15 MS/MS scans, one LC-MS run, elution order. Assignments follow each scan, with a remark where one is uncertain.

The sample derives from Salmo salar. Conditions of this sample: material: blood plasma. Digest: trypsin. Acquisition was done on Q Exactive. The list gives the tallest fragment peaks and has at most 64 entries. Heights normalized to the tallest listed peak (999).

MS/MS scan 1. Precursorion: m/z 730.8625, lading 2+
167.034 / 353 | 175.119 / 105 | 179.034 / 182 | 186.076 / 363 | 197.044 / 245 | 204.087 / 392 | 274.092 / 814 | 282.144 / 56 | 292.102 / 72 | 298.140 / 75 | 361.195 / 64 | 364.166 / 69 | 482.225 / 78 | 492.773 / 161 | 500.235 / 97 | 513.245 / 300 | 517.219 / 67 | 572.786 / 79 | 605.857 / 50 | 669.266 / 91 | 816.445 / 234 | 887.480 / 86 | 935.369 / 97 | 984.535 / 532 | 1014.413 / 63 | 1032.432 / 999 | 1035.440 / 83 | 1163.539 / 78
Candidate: VTDC(cam)PAGGNKVWR picked at isotope +1
Match probability: 99%
Peak identities: 175.119 (y1+) | 298.140 (b3-H2O+) | 361.195 (y2+) | 492.773 (y9++) | 572.786 (y10++) | 816.445 (y7+) | 887.480 (y8+) | 984.535 (y9+)

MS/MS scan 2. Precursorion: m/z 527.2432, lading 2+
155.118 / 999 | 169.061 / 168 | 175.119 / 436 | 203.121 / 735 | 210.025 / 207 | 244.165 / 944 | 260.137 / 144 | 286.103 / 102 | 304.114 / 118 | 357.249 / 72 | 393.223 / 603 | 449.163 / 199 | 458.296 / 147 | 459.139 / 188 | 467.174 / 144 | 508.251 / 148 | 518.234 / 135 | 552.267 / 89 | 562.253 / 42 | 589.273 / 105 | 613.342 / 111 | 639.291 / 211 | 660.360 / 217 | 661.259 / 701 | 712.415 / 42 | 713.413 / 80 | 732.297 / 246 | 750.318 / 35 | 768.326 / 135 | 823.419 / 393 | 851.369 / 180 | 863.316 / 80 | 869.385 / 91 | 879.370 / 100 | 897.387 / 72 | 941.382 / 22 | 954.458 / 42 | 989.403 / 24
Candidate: (fo)-RTEMDAFR
Match probability: 80%
Peak identities: 175.119 (y1+) | 393.223 (y3+) | 508.251 (y4+) | 518.234 (p-H2O++) | 639.291 (y5+) | 661.259 (b5+) | 732.297 (b6+) | 750.318 (y6-H2O+) | 768.326 (y6+) | 851.369 (y7-H2O+) | 869.385 (y7+) | 879.370 (b7+)

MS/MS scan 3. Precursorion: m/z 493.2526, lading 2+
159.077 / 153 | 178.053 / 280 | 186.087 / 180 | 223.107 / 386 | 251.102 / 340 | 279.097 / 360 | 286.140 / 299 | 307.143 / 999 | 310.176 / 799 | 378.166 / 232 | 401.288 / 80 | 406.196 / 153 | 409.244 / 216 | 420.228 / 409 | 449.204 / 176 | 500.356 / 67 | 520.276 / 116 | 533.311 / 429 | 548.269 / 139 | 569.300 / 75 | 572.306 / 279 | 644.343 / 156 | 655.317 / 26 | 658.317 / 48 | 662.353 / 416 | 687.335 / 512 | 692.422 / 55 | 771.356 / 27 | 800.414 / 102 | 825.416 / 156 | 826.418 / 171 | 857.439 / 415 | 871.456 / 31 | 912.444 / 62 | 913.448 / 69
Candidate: GAGLDYVYK
Match probability: 99%
Peak identities: 186.087 (b3+) | 286.140 (int(GLD)) | 310.176 (y2+) | 378.166 (int(DYV)) | 409.244 (y3+) | 449.204 (int(GLDY)) | 572.306 (y4+) | 658.317 (b7-H2O+) | 687.335 (y5+) | 800.414 (y6+) | 857.439 (y7+)

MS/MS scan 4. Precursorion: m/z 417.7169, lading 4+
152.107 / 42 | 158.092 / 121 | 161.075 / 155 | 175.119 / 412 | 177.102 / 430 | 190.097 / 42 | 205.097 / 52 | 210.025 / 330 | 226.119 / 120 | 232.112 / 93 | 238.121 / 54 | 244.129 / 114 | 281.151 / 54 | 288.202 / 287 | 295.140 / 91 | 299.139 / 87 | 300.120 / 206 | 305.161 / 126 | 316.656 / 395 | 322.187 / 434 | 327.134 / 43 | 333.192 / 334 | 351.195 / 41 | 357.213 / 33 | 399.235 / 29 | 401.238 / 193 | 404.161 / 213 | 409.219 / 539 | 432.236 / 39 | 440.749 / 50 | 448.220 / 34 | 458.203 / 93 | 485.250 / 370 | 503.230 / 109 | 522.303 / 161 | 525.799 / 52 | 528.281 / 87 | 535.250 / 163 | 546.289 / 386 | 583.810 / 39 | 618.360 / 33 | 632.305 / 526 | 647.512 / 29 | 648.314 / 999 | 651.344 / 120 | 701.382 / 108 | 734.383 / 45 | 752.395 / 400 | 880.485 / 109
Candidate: DKC(cam)VN(deam)GLKTELSFR
Match probability: 90%
Peak identities: 158.092 (y1-NH3+) | 175.119 (y1+) | 226.119 (b2-H2O+) | 244.129 (b2+) | 305.161 (y2-NH3+) | 322.187 (y2+) | 404.161 (b3+) | 409.219 (y3+) | 432.236 (y7-NH3++) | 440.749 (y7++) | 503.230 (b4+) | 522.303 (y4+) | 525.799 (y9++) | 651.344 (y5+) | 734.383 (y6-H2O+) | 752.395 (y6+) | 880.485 (y7+)

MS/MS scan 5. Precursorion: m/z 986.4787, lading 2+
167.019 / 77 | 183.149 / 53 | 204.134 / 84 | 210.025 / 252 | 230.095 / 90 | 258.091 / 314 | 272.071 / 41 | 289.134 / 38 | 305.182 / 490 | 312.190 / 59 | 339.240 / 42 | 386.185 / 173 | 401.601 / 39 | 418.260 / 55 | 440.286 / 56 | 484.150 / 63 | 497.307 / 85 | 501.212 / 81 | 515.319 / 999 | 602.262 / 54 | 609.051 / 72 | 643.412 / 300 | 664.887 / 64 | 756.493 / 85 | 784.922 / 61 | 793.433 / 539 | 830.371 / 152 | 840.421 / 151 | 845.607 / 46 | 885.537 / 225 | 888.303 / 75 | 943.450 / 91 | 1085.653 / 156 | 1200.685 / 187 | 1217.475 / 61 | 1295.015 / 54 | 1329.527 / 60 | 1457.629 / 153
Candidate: C(cam)Q(-nh3)DPC(cam)KDTVEIKPITGK
Match probability: 75%
Peak identities: 204.134 (y2+) | 230.095 (int(PC(cam)-CO)) | 258.091 (int(PC(cam))) | 272.071 (b2+) | 289.134 (int(C(cam)K)) | 305.182 (y3+) | 312.190 (int(PIT)) | 339.240 (int(IKP)) | 386.185 (int(PC(cam)K)) | 418.260 (y4+) | 440.286 (int(KPIT)) | 484.150 (b4+) | 497.307 (y5-H2O+) | 501.212 (int(DPC(cam)K)) | 515.319 (y5+) | 602.262 (int(PC(cam)KDT)) | 643.412 (y6+) | 664.887 (y12++) | 756.493 (y7+) | 784.922 (y14-NH3++) | 793.433 (y14++) | 885.537 (y8+) | 1085.653 (y10+) | 1200.685 (y11+) | 1329.527 (b11+) | 1457.629 (b12+)

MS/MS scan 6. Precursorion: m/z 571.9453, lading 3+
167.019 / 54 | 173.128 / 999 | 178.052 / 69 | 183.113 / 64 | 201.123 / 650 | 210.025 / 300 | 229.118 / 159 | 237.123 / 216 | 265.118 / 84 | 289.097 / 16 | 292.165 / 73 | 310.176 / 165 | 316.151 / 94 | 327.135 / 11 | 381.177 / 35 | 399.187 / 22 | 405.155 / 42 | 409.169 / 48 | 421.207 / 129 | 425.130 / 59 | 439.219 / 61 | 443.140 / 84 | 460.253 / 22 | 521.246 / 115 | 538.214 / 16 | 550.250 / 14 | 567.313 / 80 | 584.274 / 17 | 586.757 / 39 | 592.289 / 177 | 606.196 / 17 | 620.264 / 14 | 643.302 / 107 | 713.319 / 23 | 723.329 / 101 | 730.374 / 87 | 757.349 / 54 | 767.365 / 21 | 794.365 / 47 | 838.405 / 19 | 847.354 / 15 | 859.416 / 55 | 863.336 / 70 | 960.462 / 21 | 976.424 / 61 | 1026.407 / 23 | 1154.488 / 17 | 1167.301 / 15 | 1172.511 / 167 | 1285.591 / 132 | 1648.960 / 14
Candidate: SIDLLD(-h2o)DTEYKEYK
Match probability: 45%
Next best: SIDLLDD(-h2o)TEYKEYK [40%]
The site of the modification is ambiguous.
Peak identities (top candidate): 173.128 (a2+) | 183.113 (b2-H2O+) | 201.123 (b2+) | 229.118 (int(ID)) | 292.165 (y2-H2O+) | 310.176 (y2+) | 316.151 (b3+) | 421.207 (y3-H2O+) | 439.219 (y3+) | 443.140 (int(D(-h2o)DTE)) | 550.250 (int(EYKE)) | 567.313 (y4+) | 584.274 (int(YKEY)) | 586.757 (y9++) | 643.302 (y10++) | 730.374 (y5+) | 757.349 (y12++) | 859.416 (y6+) | 960.462 (y7+) | 1154.488 (y9-H2O+) | 1172.511 (y9+) | 1285.591 (y10+)

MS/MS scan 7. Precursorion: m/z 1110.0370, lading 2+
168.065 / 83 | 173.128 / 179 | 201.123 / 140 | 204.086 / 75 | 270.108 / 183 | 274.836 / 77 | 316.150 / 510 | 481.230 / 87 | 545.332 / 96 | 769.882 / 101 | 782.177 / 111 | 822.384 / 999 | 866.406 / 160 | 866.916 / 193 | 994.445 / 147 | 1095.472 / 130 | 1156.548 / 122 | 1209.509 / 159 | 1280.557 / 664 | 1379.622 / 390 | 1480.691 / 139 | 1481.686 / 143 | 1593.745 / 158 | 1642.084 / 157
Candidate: IGPDGSVLTVANTGN(deam)GNQGQYR
Match probability: 90%
Peak identities: 173.128 (int(TV-CO)) | 201.123 (int(TV)) | 270.108 (int(GPD)) | 822.384 (y7+) | 994.445 (y9+) | 1095.472 (y10+) | 1209.509 (y11+) | 1280.557 (y12+) | 1379.622 (y13+) | 1480.691 (y14+) | 1481.686 (y14+ 13C) | 1593.745 (y15+)

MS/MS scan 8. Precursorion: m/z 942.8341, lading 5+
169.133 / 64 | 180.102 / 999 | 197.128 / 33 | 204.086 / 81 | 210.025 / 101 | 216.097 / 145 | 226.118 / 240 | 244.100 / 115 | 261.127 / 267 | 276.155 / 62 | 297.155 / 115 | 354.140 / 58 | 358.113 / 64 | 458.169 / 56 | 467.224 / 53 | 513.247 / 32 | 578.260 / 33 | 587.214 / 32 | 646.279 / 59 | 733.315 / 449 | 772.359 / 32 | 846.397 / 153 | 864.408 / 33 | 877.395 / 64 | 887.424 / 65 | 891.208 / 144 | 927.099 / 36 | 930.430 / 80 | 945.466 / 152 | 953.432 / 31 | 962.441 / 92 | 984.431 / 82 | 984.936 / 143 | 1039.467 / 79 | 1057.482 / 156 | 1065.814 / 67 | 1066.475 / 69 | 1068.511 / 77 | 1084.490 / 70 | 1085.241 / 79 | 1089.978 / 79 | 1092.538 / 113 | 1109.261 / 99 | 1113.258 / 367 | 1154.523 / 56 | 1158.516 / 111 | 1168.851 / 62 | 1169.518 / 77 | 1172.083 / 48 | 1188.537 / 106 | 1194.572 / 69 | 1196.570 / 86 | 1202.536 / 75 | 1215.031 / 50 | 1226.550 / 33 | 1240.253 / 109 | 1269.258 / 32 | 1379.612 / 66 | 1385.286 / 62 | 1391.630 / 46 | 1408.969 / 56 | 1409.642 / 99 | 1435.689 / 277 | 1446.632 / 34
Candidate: IM(ox)PQASFDQLHMVSETVHDVLHAC(cam)C(cam)KDEQGHFVLPC(cam)AEEK picked at isotope +1
Match probability: 55%
Peak identities: 197.128 (b2-CH4SO+) | 261.127 (b2+) | 276.155 (y2+) | 733.315 (y6+) | 772.359 (y13++) | 846.397 (y7+) | 927.099 (y23+++) | 945.466 (y8+) | 1065.814 (y27+++) | 1092.538 (y9+)

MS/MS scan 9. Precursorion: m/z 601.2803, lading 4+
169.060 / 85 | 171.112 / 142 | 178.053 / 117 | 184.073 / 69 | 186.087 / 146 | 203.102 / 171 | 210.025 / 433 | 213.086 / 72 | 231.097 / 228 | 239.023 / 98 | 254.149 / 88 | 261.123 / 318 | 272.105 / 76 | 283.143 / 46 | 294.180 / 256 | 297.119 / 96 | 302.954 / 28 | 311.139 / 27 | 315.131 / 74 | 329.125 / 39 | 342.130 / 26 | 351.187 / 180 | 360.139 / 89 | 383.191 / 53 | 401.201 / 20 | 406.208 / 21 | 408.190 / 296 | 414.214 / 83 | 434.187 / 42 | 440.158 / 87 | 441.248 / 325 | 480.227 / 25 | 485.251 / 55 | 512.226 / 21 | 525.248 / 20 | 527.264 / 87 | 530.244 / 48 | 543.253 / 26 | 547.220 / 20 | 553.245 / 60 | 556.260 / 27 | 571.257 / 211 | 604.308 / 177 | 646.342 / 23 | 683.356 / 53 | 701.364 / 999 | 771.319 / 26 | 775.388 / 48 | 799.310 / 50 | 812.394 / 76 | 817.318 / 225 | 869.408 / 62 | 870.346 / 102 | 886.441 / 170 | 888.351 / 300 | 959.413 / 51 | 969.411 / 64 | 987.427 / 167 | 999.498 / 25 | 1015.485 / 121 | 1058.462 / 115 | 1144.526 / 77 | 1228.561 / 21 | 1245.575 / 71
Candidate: C(pyrocam)KGLEMDAVAVTEEGQPYFFK
Match probability: 75%
Peak identities: 171.112 (int(GL)) | 186.087 (int(GQ)) | 203.102 (int(TE-CO)) | 213.086 (int(TE-H2O)) | 231.097 (int(TE)) | 261.123 (int(PY)) | 272.105 (b2+) | 283.143 (int(YF-CO)) | 294.180 (y2+) | 297.119 (int(EGQ-H2O)) | 311.139 (int(YF)) | 315.131 (int(EGQ)) | 329.125 (b3+) | 342.130 (int(TEE-H2O)) | 351.187 (y5++) | 360.139 (int(TEE)) | 401.201 (int(AVTE)) | 408.190 (int(PYF)) | 441.248 (y3+) | 553.245 (b5-H2O+) | 571.257 (b5+) | 604.308 (y4+) | 701.364 (y5+) | 799.310 (b7-H2O+) | 812.394 (y6-NH3+) | 817.318 (b7+) | 869.408 (y7-NH3+) | 870.346 (b8-H2O+) | 886.441 (y7+) | 888.351 (b8+) | 969.411 (b9-H2O+) | 987.427 (b9+) | 1015.485 (y8+) | 1058.462 (b10+) | 1144.526 (y9+) | 1245.575 (y10+)

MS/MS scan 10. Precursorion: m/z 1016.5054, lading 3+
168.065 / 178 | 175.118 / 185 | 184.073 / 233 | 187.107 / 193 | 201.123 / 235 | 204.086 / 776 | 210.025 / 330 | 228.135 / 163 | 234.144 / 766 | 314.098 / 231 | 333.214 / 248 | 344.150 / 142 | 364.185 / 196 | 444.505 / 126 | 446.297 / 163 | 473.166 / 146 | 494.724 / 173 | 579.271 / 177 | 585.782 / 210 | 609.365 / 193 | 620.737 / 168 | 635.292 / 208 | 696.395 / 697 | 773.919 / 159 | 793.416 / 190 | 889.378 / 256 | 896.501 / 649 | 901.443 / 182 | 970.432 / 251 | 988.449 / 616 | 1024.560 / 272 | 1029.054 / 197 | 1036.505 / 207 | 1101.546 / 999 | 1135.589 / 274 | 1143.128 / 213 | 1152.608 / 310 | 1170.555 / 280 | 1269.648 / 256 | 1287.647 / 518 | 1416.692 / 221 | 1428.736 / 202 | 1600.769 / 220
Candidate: ELSQC(cam)RDVISVEDSYIQQSISYLVSK picked at isotope +1
Match probability: 99%
Peak identities: 187.107 (int(SV)) | 201.123 (int(LS)) | 234.144 (y2+) | 333.214 (y3+) | 364.185 (int(SYI)) | 446.297 (y4+) | 494.724 (b8++) | 585.782 (b10-H2O++) | 609.365 (y5+) | 696.395 (y6+) | 889.378 (b7+) | 896.501 (y8+) | 970.432 (b8-H2O+) | 988.449 (b8+) | 1024.560 (y9+) | 1101.546 (b9+) | 1135.589 (y10-NH3+) | 1152.608 (y10+) | 1170.555 (b10-H2O+) | 1269.648 (b11-H2O+) | 1287.647 (b11+) | 1416.692 (b12+)

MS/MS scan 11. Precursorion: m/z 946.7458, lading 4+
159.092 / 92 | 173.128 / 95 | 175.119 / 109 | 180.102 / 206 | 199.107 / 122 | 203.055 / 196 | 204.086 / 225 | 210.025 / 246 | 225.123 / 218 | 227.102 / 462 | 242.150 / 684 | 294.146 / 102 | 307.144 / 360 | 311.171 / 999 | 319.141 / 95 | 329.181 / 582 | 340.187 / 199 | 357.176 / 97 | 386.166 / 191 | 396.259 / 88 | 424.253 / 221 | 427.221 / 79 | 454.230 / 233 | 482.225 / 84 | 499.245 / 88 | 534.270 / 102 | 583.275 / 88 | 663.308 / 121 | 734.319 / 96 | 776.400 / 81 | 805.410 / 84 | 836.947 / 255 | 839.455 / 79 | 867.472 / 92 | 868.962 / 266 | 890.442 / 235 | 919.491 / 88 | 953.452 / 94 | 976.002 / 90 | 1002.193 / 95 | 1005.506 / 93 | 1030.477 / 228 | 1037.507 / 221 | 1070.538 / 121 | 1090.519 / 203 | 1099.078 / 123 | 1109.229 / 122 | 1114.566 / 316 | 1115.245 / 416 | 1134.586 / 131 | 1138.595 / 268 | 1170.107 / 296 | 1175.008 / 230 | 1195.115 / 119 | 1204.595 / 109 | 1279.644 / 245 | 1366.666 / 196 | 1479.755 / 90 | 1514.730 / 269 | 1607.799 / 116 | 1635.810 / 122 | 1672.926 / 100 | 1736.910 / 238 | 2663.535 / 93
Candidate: LQSIPEINEQLEHLYLQVNEINKFNLENIC(cam)K picked at isotope +1
Match probability: 85%
Peak identities: 199.107 (int(PE-CO)) | 225.123 (b2-NH3+) | 227.102 (int(PE)) | 242.150 (b2+) | 307.144 (y2+) | 311.171 (b3-H2O+) | 329.181 (b3+) | 340.187 (int(IPE)) | 357.176 (int(EIN)) | 424.253 (b4-H2O+) | 427.221 (y10+++) | 454.230 (int(PEIN)) | 534.270 (y4+) | 583.275 (int(PEINE)) | 663.308 (y5+) | 776.400 (y6+) | 890.442 (y7+) | 1037.507 (y8+) | 1114.566 (y27+++) | 1134.586 (b10-H2O+) | 1195.115 (y19++) | 1279.644 (y10+) | 1514.730 (b13-NH3+) | 1635.810 (y13+)

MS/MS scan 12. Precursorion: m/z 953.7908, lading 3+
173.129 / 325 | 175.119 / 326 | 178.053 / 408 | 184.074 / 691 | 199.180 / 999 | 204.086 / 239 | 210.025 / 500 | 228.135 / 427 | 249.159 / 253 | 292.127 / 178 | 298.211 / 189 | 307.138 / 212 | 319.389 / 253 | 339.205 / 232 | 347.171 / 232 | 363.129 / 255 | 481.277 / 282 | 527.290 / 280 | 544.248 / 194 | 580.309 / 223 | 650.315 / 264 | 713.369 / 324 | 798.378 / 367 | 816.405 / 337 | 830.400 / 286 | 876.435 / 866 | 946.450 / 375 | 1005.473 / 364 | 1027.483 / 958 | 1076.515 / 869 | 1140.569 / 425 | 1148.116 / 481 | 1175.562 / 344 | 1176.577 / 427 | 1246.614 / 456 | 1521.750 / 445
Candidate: VGGGYGSTQSTIMVFQAVAEYWSH(cam)VK
Match probability: 35%
Next best: VGGGYGSTQSTIMVFQAVAEYWSHVK(cam) [5%]
The site of the modification is ambiguous.
Peak identities (top candidate): 347.171 (int(FQA)) | 527.290 (y4+) | 713.369 (y5+) | 876.435 (y6+) | 1005.473 (y7+) | 1076.515 (y8+) | 1175.562 (y9+) | 1176.577 (y20-NH3++) | 1246.614 (y10+) | 1521.750 (y12+)

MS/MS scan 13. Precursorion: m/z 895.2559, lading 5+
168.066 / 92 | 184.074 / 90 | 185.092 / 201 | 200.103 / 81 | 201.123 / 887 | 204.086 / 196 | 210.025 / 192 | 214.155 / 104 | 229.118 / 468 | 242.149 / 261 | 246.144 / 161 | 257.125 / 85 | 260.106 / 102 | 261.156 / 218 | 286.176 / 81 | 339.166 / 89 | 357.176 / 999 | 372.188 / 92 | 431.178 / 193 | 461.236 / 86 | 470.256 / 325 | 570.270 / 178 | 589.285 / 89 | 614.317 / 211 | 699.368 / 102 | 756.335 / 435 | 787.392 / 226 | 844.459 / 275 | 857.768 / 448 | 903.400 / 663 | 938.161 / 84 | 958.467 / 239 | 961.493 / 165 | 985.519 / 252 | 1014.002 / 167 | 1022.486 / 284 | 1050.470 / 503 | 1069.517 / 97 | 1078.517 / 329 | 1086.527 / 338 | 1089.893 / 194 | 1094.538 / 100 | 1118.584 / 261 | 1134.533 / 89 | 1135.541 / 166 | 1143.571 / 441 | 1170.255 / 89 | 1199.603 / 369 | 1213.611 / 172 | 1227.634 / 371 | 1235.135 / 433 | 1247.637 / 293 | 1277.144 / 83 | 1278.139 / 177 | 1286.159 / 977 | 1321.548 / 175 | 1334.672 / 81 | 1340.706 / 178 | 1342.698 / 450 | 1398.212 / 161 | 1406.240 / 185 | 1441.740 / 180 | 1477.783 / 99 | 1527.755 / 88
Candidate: DLQIQTTQQMQTTAAQITALLQQVQDKEDEIDRVQAENK picked at isotope +2
Match probability: 85%
Peak identities: 201.123 (a2+) | 229.118 (b2+) | 261.156 (y2+) | 286.176 (int(ITA)) | 339.166 (b3-H2O+) | 357.176 (b3+) | 372.188 (y3-H2O+) | 461.236 (y4+) | 470.256 (b4+) | 589.285 (y5+) | 699.368 (b6+) | 787.392 (y13++) | 844.459 (y7+) | 958.467 (y16++) | 961.493 (y25+++) | 1014.002 (y17-NH3++) | 1022.486 (y17++) | 1086.527 (y18++) | 1199.603 (y20++) | 1235.135 (y21++) | 1277.144 (y22-NH3++) | 1406.240 (y24++) | 1441.740 (y25++)

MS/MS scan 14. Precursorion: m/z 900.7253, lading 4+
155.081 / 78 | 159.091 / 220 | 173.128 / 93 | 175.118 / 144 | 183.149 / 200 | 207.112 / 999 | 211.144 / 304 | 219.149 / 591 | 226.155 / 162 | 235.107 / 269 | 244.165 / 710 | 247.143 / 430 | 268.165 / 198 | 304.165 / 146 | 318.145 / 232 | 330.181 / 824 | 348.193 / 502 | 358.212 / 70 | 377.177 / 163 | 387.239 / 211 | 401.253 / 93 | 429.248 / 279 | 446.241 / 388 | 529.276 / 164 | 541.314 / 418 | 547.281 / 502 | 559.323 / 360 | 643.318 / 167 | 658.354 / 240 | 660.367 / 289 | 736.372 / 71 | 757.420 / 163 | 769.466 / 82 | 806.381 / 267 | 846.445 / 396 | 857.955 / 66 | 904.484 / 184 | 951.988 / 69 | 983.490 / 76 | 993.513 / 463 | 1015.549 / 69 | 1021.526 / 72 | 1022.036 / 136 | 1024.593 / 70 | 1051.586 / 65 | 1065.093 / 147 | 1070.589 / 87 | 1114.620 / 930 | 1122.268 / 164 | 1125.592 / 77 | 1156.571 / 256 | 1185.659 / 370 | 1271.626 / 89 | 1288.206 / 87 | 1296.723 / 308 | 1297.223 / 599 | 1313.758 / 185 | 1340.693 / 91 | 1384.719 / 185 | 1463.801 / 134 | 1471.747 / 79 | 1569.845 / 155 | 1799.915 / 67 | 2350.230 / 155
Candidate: SFSSFSALRPFLMILWSDQAKAPLFVGRVTEP picked at isotope +2
Match probability: 80%
Next best: SFSSFSALRPFLMILWSDQ(deam)AKAPLFVGRVTEP picked at isotope +1 [10%]
A deamidated peptide is hard to tell from a heavier isotope of the unmodified one.
Peak identities (top candidate): 159.091 (W immonium) | 207.112 (a2+) | 235.107 (b2+) | 304.165 (int(FVG)) | 358.212 (int(PFL)) | 429.248 (int(APLF)) | 658.354 (y6+) | 736.372 (b13++) | 757.420 (y7+) | 857.955 (y16++) | 904.484 (y8+) | 983.490 (b9+) | 1114.620 (y10+) | 1185.659 (y11+) | 1296.723 (y12-NH3+) | 1313.758 (y12+) | 1340.693 (b12+) | 1471.747 (b13+)

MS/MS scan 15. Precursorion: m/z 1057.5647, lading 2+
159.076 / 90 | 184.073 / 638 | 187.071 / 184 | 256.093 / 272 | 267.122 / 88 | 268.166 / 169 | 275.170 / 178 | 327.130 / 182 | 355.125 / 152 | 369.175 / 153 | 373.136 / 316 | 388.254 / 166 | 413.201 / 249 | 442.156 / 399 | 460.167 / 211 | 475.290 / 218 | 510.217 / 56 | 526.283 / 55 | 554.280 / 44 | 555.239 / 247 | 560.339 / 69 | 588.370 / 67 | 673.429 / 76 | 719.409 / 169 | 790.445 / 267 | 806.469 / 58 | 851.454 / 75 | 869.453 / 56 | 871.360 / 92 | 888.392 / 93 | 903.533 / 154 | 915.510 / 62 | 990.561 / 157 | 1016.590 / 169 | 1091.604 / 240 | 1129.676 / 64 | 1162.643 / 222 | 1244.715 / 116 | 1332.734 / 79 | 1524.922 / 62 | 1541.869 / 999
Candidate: N(deam)AADSIPSIDITELLNSVLK
Match probability: 90%
Peak identities: 159.076 (a2+) | 187.071 (b2+) | 355.125 (b4-H2O+) | 373.136 (b4+) | 413.201 (int(DSIP)) | 442.156 (b5-H2O+) | 460.167 (b5+) | 526.283 (int(PSIDI)) | 555.239 (b6-H2O+) | 560.339 (y5+) | 673.429 (y6+) | 1016.590 (y9+) | 1129.676 (y10+) | 1244.715 (y11+) | 1541.869 (y14+)